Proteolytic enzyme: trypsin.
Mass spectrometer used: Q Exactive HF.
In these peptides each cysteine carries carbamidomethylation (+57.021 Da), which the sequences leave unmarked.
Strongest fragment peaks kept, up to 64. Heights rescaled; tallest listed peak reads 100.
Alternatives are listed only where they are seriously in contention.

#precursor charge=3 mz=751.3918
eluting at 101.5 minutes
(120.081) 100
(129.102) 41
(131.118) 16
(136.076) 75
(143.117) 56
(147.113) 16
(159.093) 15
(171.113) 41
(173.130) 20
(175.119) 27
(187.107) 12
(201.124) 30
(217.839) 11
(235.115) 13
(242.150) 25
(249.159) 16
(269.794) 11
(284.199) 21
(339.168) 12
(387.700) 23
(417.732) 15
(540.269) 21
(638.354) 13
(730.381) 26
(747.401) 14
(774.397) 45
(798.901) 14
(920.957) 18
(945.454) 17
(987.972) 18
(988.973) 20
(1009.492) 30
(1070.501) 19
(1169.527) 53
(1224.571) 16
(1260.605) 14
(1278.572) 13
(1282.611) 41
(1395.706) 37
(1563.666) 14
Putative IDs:
1. GILQGTSSLLLCFDESEVRK 90%
Theoretical neutral mass: 2251.1518 Da
Error: +0.8 ppm
Explained intensity: 55%
Cleavages seen: 9 of 19
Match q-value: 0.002
Order not shown by the fragments: G1-I2, G5-L9, F13-D14, E15-R19
Fragment ions:
imm F	120.081
a2	143.117
y9	1169.527
y10	1282.611
y1-H2O	129.102
b2	171.113
y11	1395.706
int(SL)	201.124
y8	1009.492
y6-NH3	730.381
int(LQ)	242.150
b3	284.199
int(SL-CO)	173.130
y16 2+	920.957
y1	147.113
y6	747.401